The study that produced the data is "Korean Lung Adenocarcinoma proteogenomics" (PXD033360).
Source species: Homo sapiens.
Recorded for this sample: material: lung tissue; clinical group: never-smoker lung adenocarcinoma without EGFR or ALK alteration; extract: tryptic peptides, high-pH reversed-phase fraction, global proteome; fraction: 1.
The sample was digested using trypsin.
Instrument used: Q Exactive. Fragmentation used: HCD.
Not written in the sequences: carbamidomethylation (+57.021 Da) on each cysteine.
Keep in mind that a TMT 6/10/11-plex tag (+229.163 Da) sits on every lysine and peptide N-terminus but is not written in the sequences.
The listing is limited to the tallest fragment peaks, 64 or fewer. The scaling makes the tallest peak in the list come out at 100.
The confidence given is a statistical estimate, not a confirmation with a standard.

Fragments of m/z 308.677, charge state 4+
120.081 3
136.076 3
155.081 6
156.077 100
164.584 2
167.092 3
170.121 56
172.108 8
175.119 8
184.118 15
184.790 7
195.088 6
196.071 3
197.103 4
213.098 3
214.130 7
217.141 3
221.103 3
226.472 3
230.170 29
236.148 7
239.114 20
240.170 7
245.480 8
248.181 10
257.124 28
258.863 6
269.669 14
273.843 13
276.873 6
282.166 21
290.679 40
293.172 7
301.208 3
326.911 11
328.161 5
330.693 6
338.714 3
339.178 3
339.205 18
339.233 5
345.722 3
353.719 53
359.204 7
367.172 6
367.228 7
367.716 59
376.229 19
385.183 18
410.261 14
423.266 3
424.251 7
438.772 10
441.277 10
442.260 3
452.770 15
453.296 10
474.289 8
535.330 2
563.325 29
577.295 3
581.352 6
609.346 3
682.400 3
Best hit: HGRPGIGATH [99%]
Modifications: only the fixed ones; Formula: C50[13C]4H87N18[15N]O14; Monoisotopic mass: 1230.6784 Da; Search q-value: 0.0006; From protein: Small ribosomal subunit protein uS19 (RPS15, P62841); Species: Homo sapiens; Peptide ends: one end was not made by the enzyme
Fragment matches:
120.081 3 unassigned
136.076 3 unassigned
155.081 6 internal PG
156.077 100 y1
164.584 2 y3²⁺
167.092 3 unassigned
170.121 56 unassigned
172.108 8 unassigned
175.119 8 unassigned
184.118 15 b1²⁺
184.790 7 unassigned
195.088 6 unassigned
196.071 3 unassigned
197.103 4 unassigned
213.098 3 unassigned
214.130 7 internal GR
217.141 3 unassigned
221.103 3 unassigned
226.472 3 b4³⁺
230.170 29 tag ion
236.148 7 unassigned
239.114 20 y2-H2O
240.170 7 unassigned
245.480 8 b5³⁺
248.181 10 unassigned
257.124 28 y2
258.863 6 unassigned
269.669 14 unassigned
273.843 13 unassigned
276.873 6 unassigned
282.166 21 b3-NH3²⁺
290.679 40 b3²⁺
293.172 7 unassigned
301.208 3 unassigned
326.911 11 unassigned
328.161 5 y3
330.693 6 b4-NH3²⁺
338.714 3 unassigned
339.178 3 unassigned
339.205 18 b4²⁺
339.233 5 a1
345.722 3 unassigned
353.719 53 unassigned
359.204 7 b5-NH3²⁺
367.172 6 y4-H2O
367.228 7 b1
367.716 59 b5²⁺
376.229 19 unassigned
385.183 18 y4
410.261 14 unassigned
423.266 3 unassigned
424.251 7 b2
438.772 10 unassigned
441.277 10 unassigned
442.260 3 unassigned
452.770 15 b7²⁺
453.296 10 unassigned
474.289 8 unassigned
535.330 2 unassigned
563.325 29 b3-NH3
577.295 3 unassigned
581.352 6 unassigned
609.346 3 unassigned
682.400 3 unassigned